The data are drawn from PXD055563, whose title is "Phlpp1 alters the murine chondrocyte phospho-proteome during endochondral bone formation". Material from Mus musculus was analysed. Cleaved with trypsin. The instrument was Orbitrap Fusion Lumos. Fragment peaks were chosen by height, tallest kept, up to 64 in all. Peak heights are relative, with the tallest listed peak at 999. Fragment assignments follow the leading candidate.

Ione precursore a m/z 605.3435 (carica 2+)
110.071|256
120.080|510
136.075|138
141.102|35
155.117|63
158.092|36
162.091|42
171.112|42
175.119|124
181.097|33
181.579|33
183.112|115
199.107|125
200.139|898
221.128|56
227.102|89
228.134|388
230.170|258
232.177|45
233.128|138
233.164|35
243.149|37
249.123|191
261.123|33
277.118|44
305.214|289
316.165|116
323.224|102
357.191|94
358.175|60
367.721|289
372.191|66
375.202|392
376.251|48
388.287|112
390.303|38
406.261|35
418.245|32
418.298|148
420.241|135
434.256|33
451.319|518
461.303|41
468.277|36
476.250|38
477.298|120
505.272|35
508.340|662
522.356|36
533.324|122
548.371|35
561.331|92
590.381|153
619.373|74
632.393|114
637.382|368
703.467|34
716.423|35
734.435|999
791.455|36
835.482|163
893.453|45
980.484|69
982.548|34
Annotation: 451.319 -> y1 | 508.340 -> y2 | 637.382 -> y3 | 734.435 -> y4 | 367.721 -> y4++ | 835.482 -> y5 | 418.245 -> y5++ | 982.548 -> y6 | 228.134 -> b2 | 375.202 -> b3 | 476.250 -> b4 | 619.373 -> y3-H2O | 716.423 -> y4-H2O | 357.191 -> b3-H2O | 358.175 -> b3-NH3 | 200.139 -> a2 | 171.112 -> int(TP-CO) | 181.097 -> int(TP-H2O) | 199.107 -> int(TP) | 221.128 -> int(FT-CO) | 227.102 -> int(PE) | 249.123 -> int(FT) | 120.080 -> immonium F | 305.214 -> tag ion
Possible identities:
1) NLFTPEGK[+304.2071] (confident)
Mods: a TMTpro tag on K8; Chemical formula: C49[13C]7H89N11[15N]2O16; Mass error: -0.1 ppm; Matched intensity: 66%; Bond coverage: 6 of 7; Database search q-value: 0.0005